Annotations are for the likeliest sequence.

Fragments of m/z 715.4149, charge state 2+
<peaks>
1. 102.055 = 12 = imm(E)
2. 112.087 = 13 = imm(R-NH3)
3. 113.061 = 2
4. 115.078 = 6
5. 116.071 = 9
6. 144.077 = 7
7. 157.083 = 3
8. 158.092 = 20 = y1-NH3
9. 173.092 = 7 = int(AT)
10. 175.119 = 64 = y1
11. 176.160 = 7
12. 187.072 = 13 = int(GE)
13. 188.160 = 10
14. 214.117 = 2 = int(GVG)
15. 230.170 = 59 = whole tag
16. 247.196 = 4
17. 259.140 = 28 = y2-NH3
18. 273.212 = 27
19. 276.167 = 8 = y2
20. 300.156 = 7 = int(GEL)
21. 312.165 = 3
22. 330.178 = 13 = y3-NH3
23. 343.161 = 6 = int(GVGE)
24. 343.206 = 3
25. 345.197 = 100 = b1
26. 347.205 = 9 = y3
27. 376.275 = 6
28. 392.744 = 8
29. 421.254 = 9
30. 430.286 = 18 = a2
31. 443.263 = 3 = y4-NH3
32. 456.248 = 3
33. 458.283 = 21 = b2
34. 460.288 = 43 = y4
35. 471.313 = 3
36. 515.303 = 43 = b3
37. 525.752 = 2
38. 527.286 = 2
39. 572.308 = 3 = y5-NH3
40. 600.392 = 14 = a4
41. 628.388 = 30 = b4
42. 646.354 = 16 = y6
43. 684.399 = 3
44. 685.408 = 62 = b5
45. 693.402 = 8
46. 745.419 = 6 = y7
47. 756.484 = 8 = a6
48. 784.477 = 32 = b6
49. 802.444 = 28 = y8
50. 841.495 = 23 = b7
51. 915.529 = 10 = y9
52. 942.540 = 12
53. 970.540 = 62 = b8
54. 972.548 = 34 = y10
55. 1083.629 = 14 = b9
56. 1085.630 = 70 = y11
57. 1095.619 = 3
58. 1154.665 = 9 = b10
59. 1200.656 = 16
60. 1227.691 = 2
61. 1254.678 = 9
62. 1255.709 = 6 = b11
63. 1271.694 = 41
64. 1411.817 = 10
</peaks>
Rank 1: [TMT6plex]-DLGLGVGELATR 0.99
Chemical formula: C59[13C]4H109N16[15N]O20
Monoisotopic mass: 1428.8139 Da
Matched intensity: 81%
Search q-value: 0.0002
Observed mass: 1428.815 Da

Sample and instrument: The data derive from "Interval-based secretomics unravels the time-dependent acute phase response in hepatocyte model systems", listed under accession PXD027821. The sample was sourced from Homo sapiens. Protease for the digest: trypsin. Acquired on Q Exactive.